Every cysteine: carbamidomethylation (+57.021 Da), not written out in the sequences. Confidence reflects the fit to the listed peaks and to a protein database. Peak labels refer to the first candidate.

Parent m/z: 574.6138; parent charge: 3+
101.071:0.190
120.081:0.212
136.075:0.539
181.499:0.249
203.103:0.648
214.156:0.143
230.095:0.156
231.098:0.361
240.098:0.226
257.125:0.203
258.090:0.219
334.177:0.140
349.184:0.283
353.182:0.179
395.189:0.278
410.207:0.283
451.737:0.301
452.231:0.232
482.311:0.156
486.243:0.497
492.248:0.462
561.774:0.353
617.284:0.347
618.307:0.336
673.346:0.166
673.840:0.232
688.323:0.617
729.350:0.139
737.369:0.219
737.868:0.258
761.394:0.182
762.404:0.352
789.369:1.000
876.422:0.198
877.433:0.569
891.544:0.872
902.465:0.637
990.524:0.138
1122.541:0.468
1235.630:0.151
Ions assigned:
m/z 349.184: y3
m/z 486.243: y4
m/z 617.284: y5
m/z 688.323: y6
m/z 789.369: y7
m/z 395.189: y7++
m/z 1122.541: y10
m/z 561.774: y10++
m/z 1235.630: y11
m/z 231.098: b2
m/z 673.346: y12-H2O++
m/z 737.369: y13-H2O++
m/z 737.868: y13-NH3++
m/z 203.103: a2
m/z 257.125: int QQ
m/z 334.177: int LGY
m/z 101.071: Q immonium
m/z 136.075: Y immonium
Putative peptide: TEQQLGYLTAMHSSR (prob. 0.99)
PTMs: none
Formula: C72H116N22O25S
Error: -0.4 ppm
Matched intensity: 51%
Backbone bonds with an ion: 8 of 14
Protein: Rhoptry metalloprotease toxolysin TLN1 (TLN1, S8G9G0)
Measured neutral mass: 1720.820 Da
Residues whose order the peaks leave open: T1-E2, G6-L8, S13-R15

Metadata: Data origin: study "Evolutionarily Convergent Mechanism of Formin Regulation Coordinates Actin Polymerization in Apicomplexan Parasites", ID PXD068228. The origin of the sample is Toxoplasma gondii ME49. The sample was digested using trypsin. Note that the instrument was Orbitrap Eclipse.